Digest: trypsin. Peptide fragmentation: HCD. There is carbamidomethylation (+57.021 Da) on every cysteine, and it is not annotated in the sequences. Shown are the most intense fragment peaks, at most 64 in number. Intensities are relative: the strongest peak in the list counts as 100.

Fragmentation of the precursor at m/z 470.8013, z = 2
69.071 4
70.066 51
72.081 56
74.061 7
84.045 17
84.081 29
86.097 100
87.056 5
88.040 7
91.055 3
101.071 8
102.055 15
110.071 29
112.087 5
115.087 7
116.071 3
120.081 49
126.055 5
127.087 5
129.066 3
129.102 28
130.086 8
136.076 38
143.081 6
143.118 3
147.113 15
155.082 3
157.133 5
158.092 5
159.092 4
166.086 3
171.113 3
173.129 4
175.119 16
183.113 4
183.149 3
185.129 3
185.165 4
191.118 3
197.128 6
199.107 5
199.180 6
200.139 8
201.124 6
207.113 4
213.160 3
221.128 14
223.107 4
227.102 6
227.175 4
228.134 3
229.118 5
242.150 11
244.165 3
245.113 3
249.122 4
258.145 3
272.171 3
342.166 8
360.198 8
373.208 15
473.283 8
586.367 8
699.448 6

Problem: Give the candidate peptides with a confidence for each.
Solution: AAVLILGAGR (confidence 0.98)

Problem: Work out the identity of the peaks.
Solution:
| m/z | ion |
|---|---|
| 72.081 | imm V |
| 86.097 | imm L/I |
| 112.087 | imm R-NH3 |
| 115.087 | a(2) |
| 143.081 | b(2) |
| 158.092 | y(1)-NH3 |
| 175.119 | y(1) |
| 242.150 | b(3) |
| 360.198 | y(4) |
| 473.283 | y(5) |
| 586.367 | y(6) |
| 699.448 | y(7) |